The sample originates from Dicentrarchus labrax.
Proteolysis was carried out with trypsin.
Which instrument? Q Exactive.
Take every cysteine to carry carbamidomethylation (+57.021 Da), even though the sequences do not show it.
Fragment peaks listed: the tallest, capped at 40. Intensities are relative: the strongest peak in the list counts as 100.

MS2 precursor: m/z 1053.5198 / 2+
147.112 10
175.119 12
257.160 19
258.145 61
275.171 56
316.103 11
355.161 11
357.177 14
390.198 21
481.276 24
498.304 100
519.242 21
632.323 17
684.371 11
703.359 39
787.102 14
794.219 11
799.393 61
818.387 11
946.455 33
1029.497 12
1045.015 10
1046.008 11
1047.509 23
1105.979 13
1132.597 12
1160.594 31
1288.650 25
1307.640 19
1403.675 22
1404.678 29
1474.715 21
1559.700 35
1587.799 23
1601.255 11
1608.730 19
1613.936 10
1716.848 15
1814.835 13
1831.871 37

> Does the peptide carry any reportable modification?
Nope.

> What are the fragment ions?
y1 +K (147.112), y2 +Q (275.171), y3 +D (390.198), y4 +E (519.242), y5 +L (632.323), y6 +A (703.359), y7 +D (818.387), y11 (1307.640), y14 +GED (1608.730), b4 (498.304), b6 +GE (684.371), b7 +D (799.393), b8 +F (946.455), b9 +T (1047.509), b10 +L (1160.594), b11 +Q (1288.650), b12 +D (1403.675), b13 +A (1474.715), b14 +L (1587.799), b15 +E (1716.848), b16 +D (1831.871), y2-H2O (257.160), y2-NH3 (258.145), b4-NH3 (481.276), b9-H2O (1029.497), b16-NH3 (1814.835), a10 (1132.597), precursor-NH3 2+ (1045.015), internal LQD (357.177), b12 isotope (1404.678)

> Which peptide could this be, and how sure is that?
RLLDGEDFTLQDALEDQK
Assignment confidence: 0.99

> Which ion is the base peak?
For m/z 498.304, the assignment is b4: the first 4 residues (RLLD), charge 1+.